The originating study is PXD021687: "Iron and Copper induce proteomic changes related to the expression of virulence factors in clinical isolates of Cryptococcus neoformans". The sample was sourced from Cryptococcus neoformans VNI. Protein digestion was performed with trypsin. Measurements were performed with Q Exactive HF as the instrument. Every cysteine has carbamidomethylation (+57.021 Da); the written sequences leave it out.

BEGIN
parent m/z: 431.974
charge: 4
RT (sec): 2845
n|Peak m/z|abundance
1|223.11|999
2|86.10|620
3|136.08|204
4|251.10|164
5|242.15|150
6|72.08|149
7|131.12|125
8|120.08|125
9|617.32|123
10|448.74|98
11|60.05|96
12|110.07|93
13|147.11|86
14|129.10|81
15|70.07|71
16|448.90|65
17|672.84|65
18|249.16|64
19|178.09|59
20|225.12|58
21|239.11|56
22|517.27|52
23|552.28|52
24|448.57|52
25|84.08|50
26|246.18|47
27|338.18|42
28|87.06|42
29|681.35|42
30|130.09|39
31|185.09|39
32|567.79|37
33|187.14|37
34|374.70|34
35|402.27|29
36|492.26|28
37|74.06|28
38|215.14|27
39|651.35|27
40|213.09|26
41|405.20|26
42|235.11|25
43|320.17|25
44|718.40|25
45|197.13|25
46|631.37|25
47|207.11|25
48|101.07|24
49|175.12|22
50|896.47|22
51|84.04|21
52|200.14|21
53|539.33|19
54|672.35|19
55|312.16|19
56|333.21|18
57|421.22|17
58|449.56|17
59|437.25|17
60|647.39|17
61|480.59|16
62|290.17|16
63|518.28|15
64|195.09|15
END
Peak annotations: 147.11 [y1], 74.06 [y1++], 246.18 [y2], 402.27 [y4], 539.33 [y5], 896.47 [y8], 448.74 [y8++], 517.27 [y9++], 567.79 [y10++], 617.32 [y11++], 681.35 [y12++], 492.26 [y13+++], 251.10 [b2], 129.10 [y1-H2O], 130.09 [y1-NH3], 651.35 [y6-NH3], 672.35 [y12-H2O++], 672.84 [y12-NH3++], 60.05 [a1], 223.11 [a2], 195.09 [internal HG], 239.11 [internal TH], 242.15 [internal LQ], 320.17 [internal VTH-H2O], 338.18 [internal VTH], 70.07 [Imm-P], 72.08 [Imm-V], 84.04 [Imm-E-H2O], 84.08 [Imm-K-NH3], 86.10 [Imm-L/I], 101.07 [Imm-Q], 110.07 [Imm-H], 136.08 [Imm-Y]
Best candidate: SYLQVTHPMEHGVVK
P(correct): 99%
PTMs: none
Monoisotopic mass: 1723.8716 Da
Matched intensity: 76%
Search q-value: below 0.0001
Source protein: Actin binding protein (CNAG_04196, J9VRR4)
Position in protein: 64-78
Organism: Cryptococcus neoformans
Precursor neutral mass: 1723.867 Da
Order not fixed by the main ion series: S1-Y2, P8-E10, G12-V13